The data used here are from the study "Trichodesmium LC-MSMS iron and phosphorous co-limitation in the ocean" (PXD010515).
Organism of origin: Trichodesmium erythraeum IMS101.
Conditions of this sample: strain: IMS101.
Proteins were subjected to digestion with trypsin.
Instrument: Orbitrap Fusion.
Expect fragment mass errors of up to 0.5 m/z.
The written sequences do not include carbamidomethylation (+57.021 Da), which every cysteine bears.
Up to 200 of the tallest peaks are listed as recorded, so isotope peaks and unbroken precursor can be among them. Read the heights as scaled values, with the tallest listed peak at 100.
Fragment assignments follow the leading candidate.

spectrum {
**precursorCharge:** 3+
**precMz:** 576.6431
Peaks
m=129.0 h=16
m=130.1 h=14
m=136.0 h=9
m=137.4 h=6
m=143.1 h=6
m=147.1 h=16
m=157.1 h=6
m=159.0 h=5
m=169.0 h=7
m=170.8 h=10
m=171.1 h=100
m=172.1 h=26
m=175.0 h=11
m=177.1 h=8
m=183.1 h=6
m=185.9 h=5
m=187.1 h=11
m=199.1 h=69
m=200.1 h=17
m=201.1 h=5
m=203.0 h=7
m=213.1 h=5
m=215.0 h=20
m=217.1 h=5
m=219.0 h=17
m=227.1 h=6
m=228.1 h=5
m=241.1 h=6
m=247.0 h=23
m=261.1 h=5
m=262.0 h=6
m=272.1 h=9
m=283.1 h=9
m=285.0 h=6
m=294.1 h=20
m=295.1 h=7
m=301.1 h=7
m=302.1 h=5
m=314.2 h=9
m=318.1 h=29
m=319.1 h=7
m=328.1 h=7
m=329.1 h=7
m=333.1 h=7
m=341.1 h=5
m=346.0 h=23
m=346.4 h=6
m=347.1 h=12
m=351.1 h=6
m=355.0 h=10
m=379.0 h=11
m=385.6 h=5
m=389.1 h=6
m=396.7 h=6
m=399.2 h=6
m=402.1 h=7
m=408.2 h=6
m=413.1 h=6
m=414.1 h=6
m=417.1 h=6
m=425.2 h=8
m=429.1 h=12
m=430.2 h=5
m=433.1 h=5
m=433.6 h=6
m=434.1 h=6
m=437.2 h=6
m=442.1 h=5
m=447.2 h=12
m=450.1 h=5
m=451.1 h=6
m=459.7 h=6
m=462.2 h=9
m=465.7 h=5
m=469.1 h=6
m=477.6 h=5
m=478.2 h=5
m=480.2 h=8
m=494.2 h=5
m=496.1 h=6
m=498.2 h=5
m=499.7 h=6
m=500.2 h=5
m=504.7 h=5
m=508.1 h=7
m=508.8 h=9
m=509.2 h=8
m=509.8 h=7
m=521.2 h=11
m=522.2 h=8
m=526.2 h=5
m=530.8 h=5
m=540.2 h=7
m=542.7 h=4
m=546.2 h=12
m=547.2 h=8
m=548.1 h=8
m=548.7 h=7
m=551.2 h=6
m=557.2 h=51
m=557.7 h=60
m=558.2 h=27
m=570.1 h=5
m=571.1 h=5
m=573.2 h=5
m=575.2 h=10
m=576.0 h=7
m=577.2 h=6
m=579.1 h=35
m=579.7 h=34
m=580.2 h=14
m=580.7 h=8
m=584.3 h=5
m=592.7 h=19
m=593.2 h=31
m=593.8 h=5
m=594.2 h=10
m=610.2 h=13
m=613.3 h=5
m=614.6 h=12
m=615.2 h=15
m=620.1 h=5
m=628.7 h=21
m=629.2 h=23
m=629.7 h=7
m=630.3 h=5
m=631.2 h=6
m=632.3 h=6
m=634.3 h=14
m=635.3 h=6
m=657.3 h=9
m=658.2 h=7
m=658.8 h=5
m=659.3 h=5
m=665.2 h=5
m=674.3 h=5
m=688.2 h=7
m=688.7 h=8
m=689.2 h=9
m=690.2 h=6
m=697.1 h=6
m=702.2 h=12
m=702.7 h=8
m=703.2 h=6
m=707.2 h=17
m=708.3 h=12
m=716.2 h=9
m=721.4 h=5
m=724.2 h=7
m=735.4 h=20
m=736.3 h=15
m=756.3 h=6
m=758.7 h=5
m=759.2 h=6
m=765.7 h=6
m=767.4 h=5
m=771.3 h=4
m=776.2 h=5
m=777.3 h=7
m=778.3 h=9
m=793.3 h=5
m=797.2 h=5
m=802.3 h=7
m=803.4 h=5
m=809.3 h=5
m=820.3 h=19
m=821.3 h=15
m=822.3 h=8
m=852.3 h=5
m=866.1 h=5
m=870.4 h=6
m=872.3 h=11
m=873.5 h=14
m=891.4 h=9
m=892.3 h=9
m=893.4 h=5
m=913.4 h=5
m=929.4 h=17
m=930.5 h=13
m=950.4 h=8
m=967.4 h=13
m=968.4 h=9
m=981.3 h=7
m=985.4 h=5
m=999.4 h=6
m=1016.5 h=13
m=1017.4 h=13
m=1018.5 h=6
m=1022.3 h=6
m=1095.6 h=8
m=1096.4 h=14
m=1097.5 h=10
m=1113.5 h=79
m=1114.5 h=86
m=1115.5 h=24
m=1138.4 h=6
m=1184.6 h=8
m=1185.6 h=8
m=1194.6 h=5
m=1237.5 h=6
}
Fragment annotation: 129.0 is y1-H2O; 147.1 is y1; 171.1 is a2; 199.1 is b2; 294.1 is y2; 413.1 is b4; 429.1 is b9^2; 508.8 is y9^2; 521.2 is y4; 557.7 is y10^2; 593.2 is y11^2; 615.2 is b6; 634.3 is y5; 635.3 is y5 13C; 735.4 is y6; 872.3 is y7; 929.4 is y8; 930.5 is y8 13C; 1016.5 is y9; 1113.5 is y10; 1184.6 is y11
Peptide: VVVDMAPSGHTLNLFK
Estimated probability: 0.99
Formula: C78H126N20O22S; Monoisotopic mass: 1726.9076 Da; Error: -0.1 ppm; Bond coverage: 12 of 15; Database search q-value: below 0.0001; Protein match: Arsenite-activated ATPase ArsA (Tery_2327, Q112M5); Residues: 141-156; Protein's organism: Trichodesmium erythraeum; Order not fixed by the main ion series: V3-D4, N13-L14